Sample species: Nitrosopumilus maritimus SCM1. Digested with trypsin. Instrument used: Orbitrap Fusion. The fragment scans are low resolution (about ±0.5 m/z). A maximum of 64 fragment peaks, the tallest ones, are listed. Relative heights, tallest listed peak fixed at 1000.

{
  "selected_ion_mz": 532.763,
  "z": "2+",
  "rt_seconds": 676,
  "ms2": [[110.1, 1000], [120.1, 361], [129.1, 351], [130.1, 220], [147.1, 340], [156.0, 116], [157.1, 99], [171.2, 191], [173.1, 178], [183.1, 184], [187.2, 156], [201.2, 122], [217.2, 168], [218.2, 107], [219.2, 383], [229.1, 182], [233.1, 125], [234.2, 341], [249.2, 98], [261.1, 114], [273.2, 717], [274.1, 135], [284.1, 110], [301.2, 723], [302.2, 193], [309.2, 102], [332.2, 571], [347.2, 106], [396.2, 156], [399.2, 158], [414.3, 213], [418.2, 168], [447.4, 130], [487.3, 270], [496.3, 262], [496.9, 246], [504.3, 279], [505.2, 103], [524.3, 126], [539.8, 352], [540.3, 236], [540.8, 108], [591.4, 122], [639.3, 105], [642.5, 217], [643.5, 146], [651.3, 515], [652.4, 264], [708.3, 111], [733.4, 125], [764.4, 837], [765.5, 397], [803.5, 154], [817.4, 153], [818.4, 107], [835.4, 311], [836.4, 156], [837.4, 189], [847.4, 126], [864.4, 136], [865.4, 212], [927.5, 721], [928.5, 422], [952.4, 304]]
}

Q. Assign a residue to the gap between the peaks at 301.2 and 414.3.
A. The match is leucine or isoleucine (L/I): gap 113.1, residue mass 113.1.

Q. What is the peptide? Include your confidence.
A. HYIFGDGGAK (99%)

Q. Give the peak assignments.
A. 147.1 y1 +K, 218.2 y2 +A, 332.2 y4 +GG, 447.4 y5 +D, 504.3 y6 +G, 651.3 y7 +F, 764.4 y8 +I, 927.5 y9 +Y, 301.2 b2 +HY, 414.3 b3 +I, 733.4 b6 +FGD, 847.4 b8 +GG, 129.1 y1-H2O, 487.3 y6-NH3, 396.2 b3-H2O, 273.2 a2, 120.1 Imm-F, 505.2 y6 iso1, 652.4 y7 iso1, 765.5 y8 iso1, 928.5 y9 iso1

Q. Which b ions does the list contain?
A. b2, b3, b6 and b8.

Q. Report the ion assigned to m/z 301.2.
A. The ion b2 gives the peak at m/z 301.2; it corresponds to the first 2 residues (HY), charge 1+.

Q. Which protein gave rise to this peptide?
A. Iron-sulfur cluster carrier protein (Nmar_1234, A9A1F1), residues 280 to 289.